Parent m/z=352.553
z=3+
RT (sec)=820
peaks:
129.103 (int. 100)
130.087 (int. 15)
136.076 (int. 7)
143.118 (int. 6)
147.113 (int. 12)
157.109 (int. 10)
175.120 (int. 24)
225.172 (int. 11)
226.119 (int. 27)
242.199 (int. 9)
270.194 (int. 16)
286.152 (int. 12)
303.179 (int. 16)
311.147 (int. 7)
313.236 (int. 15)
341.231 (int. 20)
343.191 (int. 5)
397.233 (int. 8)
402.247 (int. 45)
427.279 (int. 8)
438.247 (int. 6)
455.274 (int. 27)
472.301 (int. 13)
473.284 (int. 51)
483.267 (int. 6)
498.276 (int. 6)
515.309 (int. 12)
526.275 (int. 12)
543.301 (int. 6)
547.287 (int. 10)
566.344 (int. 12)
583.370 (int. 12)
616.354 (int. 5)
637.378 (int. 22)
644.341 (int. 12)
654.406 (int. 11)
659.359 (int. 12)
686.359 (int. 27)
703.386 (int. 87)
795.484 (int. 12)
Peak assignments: y1-H2O = 157.109, y1 = 175.120, a2 = 242.199, b2 = 270.194, y2-NH3 = 286.152, y2 = 303.179, a3 = 313.236, b3 = 341.231, y3 = 402.247, a4 = 427.279, b4-NH3 = 438.247, b4 = 455.274, y4 = 473.284, b5-NH3 = 566.344, b5 = 583.370, b6-NH3 = 637.378, b6 = 654.406
Putative peptide: RLANKAVQR
How sure: 99%
Calculated monoisotopic mass: 1054.6360 Da
Share of listed intensity explained: 43%
Bond coverage: 7 of 8
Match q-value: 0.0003
From protein: Integrin-linked kinase-associated serine/threonine phosphatase 2C (ILKAP, Q9H0C8)
Position in protein: 369-377
Measured neutral mass: 1054.637 Da
Residues the ladder does not order: R1-L2

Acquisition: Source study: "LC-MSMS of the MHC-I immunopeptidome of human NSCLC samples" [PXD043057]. The sample originates from Homo sapiens. The sample: material: lung tumor tissue; clinical group: non-small cell lung carcinoma; extract: MHC class I immunoprecipitation (W6/32), eluted peptides. The workflow contained no protease digestion step. What were the spectra measured on? orbitrap.